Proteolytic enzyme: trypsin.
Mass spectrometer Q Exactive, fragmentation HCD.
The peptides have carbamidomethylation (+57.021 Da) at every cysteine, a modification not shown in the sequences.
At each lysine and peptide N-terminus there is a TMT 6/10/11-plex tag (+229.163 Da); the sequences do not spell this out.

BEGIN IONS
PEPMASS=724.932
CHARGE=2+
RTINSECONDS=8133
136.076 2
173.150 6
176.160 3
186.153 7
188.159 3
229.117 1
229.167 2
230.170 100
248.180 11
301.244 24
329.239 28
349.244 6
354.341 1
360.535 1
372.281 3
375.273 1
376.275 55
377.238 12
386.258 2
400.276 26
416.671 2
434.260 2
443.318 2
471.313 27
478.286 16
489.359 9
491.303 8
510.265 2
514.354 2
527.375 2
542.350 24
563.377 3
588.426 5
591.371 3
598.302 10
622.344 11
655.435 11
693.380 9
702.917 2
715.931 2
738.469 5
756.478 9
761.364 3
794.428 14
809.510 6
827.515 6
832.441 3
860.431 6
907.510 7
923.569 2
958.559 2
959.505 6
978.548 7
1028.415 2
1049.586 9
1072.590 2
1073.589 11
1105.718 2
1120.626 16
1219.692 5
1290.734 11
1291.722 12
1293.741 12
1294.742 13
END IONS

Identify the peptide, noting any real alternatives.
VAAALTAMDK
Match confidence: almost certain, 99%

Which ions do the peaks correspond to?
230.170,tag ion
301.244,a1
329.239,b1
372.281,a2
376.275,y1
400.276,b2
443.318,a3
471.313,b3
491.303,y2
514.354,a4
542.350,b4
622.344,y3
655.435,b5
693.380,y4
715.931,precursor-H2O²⁺
738.469,b6-H2O
756.478,b6
794.428,y5
809.510,b7-H2O
827.515,b7
907.510,y6
958.559,b8
978.548,y7
1049.586,y8
1073.589,b9
1120.626,y9

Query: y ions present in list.
y1, y2, y3, y4, y5, y6, y7, y8 and y9.

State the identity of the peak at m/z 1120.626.
The peak at m/z 1120.626 belongs to y9, i.e. the last 9 residues (AAALTAMDK), charge 1+.

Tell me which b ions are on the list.
b1, b2, b3, b4, b5, b6, b7, b8 and b9.

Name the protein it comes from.
Thymidine phosphorylase (TYMP, P19971), residues 266 to 275.